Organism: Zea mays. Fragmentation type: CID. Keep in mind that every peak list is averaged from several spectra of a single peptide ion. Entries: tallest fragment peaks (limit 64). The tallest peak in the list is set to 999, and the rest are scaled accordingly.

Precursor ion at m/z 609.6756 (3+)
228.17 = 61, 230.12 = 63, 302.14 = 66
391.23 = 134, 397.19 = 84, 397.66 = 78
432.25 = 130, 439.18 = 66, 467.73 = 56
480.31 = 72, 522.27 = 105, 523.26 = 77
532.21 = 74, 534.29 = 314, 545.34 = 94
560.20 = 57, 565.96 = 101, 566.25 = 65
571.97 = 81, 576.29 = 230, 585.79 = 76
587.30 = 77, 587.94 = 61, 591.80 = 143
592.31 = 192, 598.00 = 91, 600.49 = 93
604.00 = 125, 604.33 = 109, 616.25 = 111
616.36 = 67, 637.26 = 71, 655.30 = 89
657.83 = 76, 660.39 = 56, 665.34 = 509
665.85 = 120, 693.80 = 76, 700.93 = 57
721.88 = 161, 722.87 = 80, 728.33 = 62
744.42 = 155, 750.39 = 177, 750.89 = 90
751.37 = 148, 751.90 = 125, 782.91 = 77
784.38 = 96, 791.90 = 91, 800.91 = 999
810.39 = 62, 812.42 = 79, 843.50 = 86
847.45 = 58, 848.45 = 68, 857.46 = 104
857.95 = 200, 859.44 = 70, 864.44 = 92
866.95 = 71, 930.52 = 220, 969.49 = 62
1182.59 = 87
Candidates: {"LLTGLFN[+0.9840]HSVQAIISGR": "99%"}
Chemical formula: C82H135N23O24; Calculated mass: 1826.0050 Da; Order not shown by the fragments: I14-R17
Identified fragments:
432.25 y_4+
545.34 y_5+
616.36 y_6+
744.42 y_7+
843.50 y_8+
930.52 y_9+
534.29 y_10++
1182.59 y_11+
591.80 y_11++
665.34 y_12++
721.88 y_13++
750.39 y_14++
800.91 y_15++
857.46 y_16++
571.97 y_16+++
302.14 y_3-NH3+
791.90 y_15-H2O++
848.45 y_16-H2O++
480.31 b_5-H2O+
604.00 parent-NH3+++
439.18 int N[+0.9840]HSV
592.31 y_11++ isotope
604.33 parent-NH3+++ isotope
665.85 y_12++ isotope
750.89 y_14++ isotope
857.95 y_16++ isotope